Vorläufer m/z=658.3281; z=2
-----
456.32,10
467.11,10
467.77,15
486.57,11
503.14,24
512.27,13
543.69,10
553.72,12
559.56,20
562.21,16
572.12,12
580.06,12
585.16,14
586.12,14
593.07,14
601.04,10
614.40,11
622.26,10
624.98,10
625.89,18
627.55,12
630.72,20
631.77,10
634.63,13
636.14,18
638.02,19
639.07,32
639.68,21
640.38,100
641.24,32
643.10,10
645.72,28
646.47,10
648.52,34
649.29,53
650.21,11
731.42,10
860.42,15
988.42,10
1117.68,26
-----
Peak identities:
503.14: y4
731.42: y6
860.42: y7
988.42: y8
456.32: b4
585.16: b5
649.29: p-H2O++
Suggested sequence: VVEQEDIVDNR
Assignment confidence: 0.99
Modified residues: none
Calculated mass: 1314.6416 Da
Precursor mass error: +0.1 ppm
Bond coverage: 4 of 10
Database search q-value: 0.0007
From protein: Tyrosine--tRNA ligase (KP509_02G083500, A0A8T2VEZ3)
Protein positions: 492-502
Organism: Ceratopteris richardii
Observed mass: 1314.642 Da
Order not shown by the fragments: V1-E3, D6-I7, V8-R11

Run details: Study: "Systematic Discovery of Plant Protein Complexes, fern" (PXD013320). The sample was prepared from Ceratopteris richardii. Sample details: run type: fraction series; material: frond extract; extract: native extract, size exclusion chromatography. The protein sample was treated with trypsin for digestion. The instrument used was Orbitrap Fusion. MS2 resolution: low (0.5 m/z tolerance).